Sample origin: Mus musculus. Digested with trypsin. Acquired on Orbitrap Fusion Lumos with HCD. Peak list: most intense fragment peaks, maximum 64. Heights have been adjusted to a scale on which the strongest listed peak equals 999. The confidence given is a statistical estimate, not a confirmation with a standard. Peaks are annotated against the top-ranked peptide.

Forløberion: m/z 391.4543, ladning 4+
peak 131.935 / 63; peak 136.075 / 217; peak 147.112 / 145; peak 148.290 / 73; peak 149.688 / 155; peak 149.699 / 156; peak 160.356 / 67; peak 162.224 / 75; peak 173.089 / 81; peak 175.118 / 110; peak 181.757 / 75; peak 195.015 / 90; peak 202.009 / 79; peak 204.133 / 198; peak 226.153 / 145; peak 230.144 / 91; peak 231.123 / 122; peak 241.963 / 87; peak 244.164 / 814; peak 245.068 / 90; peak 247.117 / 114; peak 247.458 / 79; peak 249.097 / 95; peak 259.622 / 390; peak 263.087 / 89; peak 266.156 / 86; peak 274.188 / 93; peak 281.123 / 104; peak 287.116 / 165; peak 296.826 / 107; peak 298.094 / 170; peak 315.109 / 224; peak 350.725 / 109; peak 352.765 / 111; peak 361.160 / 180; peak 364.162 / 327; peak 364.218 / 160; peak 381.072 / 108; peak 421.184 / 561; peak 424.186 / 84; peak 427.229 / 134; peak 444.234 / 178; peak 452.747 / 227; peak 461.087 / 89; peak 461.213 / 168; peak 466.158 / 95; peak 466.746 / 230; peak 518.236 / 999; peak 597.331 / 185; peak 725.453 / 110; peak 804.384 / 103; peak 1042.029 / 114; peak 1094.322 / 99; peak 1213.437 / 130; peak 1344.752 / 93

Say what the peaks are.
mz,ion
147.11,y1
204.13,y2
364.16,y3
421.18,y4
518.24,y5
259.62,y5++
466.75,b7++
315.11,internal PGC(cam)

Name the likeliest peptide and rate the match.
{"KKQHIC(cam)HIPGC(cam)GK": "99%"}

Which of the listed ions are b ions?
b7.